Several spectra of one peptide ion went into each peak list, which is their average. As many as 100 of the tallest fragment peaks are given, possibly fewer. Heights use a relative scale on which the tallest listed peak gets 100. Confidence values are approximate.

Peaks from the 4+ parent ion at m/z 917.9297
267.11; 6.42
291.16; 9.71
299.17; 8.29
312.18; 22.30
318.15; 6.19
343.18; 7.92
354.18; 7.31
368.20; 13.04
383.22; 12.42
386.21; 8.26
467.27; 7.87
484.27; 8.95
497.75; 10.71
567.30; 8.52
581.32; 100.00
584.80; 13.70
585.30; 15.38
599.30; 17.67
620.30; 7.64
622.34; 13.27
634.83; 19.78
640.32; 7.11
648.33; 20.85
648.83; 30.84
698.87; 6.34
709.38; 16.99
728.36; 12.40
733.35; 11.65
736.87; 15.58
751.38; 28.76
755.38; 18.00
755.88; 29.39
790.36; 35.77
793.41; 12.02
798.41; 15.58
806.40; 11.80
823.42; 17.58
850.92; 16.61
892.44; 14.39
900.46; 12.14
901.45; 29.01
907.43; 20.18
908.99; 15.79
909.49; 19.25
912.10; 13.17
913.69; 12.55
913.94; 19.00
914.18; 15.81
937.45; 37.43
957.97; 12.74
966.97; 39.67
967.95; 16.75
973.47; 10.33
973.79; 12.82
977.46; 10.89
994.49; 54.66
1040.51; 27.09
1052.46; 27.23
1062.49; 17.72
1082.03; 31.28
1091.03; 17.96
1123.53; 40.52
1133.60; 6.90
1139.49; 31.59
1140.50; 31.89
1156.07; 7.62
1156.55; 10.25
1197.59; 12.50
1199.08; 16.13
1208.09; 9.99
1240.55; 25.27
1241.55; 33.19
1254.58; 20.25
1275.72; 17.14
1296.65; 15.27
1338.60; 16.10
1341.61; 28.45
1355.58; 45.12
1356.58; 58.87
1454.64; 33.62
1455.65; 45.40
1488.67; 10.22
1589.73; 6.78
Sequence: ANISVHEPRQPQDIDTMFTFSMEGNNQPTAHR - 0.99
Modifications: none
Elemental formula: C155H238N48O52S2
Share of listed intensity explained: 49%
Backbone bonds with an ion: 21 of 31
Organism: Escherichia coli
Matched peaks:
  581.32 y5
  994.49 y9
  1123.53 y10
  966.97 b17++
  1082.03 b19-H2O++
  901.45 b16++
  751.38 b7
  1341.61 y12
  1040.51 b18++
  312.18 y2
  1254.58 y11
  913.94 parent-NH3++++ iso1
  1091.03 b19++
  1062.49 b28+++
  823.42 y7
  709.38 y6
  850.92 b15++
  1199.08 b21-H2O++
  914.18 parent-NH3++++ iso2
  736.87 b13++
  622.34 b6
  368.20 b4-H2O
  973.79 y25+++ iso1
  957.97 b17-H2O++
  913.69 parent-NH3++++
  383.22 y3
  728.36 b13-NH3++
  793.41 b14++
  806.40 y7-NH3
  977.46 y9-NH3
  497.75 y9++
  973.47 y25+++
  1488.67 y13
  1208.09 b21++
  291.16 y5++
  484.27 y4
  299.17 b3
  386.21 b4
  467.27 b5-H2O
  354.18 int(QPQ)
  1589.73 y14
  267.11 int(HE)

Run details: organism=Escherichia coli. Fragmented using HCD.